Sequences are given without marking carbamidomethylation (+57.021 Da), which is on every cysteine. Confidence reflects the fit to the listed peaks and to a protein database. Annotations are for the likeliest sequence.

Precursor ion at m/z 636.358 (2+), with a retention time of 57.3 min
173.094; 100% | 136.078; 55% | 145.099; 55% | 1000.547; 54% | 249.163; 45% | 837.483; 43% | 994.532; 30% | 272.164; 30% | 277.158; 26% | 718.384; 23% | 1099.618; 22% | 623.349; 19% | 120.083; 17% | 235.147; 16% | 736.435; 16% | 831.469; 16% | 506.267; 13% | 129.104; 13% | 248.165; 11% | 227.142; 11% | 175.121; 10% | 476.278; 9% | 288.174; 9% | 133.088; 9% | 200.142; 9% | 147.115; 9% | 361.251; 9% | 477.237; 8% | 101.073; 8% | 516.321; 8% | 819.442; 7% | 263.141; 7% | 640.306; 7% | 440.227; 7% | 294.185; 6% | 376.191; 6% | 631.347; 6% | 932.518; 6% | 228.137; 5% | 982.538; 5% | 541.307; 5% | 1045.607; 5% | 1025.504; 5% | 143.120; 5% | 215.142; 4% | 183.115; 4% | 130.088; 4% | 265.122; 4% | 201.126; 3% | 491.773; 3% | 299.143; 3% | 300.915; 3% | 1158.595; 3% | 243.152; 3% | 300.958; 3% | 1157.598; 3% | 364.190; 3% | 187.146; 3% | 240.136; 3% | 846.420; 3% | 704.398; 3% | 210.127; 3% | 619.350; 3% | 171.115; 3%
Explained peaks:
- y1, 147.115
- y2, 248.165
- y3, 361.251
- y4, 476.278
- y5, 623.349
- y6, 736.435
- y7, 837.483
- y8, 1000.547
- y9, 1099.618
- b2, 173.094
- b3, 272.164
- y1-H2O, 129.104
- y1-NH3, 130.088
- y8-H2O, 982.538
- y8-H2O(2+), 491.773
- y9-H2O(2+), 541.307
- a2, 145.099
- internal-AV-CO, 143.120
- internal-AV, 171.115
- internal-TL-CO, 187.146
- internal-TL, 215.142
- internal-VY-CO, 235.147
- internal-VY, 263.141
- internal-YT, 265.122
- internal-VYT, 364.190
- internal-LFD, 376.191
- immonium F, 120.083
- immonium Y, 136.078
Peptide: TAVYTLFDITK
ID confidence: almost certain, 99%
Formula: C60H94N12O18
Share of listed intensity explained: 62%
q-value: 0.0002
Protein: Oleate hydratase (CKN69_12290, A0A7Z8G3I6)
Protein's organism: Carnobacterium divergens
Observed mass: 1270.701 Da

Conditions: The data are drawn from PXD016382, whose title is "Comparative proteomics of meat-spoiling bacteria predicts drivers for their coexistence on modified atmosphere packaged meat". The sample: material: bacterial cells; medium: meat simulation medium; time: exponential growth phase. Protease for the digest: trypsin. Peptides were fragmented with HCD and the spectra were recorded on Q Exactive HF-X.